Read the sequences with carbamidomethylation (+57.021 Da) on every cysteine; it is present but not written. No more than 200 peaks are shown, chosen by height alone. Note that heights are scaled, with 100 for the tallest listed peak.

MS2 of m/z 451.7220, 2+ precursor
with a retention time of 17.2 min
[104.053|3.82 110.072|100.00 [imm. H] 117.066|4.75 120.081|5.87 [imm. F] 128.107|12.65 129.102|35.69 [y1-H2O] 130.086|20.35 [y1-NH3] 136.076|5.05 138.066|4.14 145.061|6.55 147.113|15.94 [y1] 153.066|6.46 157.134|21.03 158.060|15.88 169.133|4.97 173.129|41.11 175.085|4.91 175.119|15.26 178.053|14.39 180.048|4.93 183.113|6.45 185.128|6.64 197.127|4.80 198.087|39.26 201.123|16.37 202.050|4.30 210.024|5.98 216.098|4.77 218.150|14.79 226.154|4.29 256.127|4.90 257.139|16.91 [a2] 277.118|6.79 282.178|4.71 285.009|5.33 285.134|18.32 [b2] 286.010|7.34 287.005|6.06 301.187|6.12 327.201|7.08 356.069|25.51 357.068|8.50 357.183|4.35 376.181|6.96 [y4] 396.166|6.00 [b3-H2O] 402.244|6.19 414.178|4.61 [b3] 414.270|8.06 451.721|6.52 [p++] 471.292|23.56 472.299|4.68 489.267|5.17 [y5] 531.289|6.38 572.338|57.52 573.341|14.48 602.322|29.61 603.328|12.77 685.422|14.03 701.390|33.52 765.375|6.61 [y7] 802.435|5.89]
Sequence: HFELGGDK
Match probability: 80%
Next best: nothing close

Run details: Sample origin: Homo sapiens. Experimental condition: strain: HEK293T; material: nuclear extract pull-down; extract: mononucleosome pull-down, in-gel digest; bait: H2AK119ub1 mononucleosome and unmodified H2A mononucleosome mixed. Proteolytic enzyme: trypsin. Fragmentation by HCD; spectra measured on Q Exactive.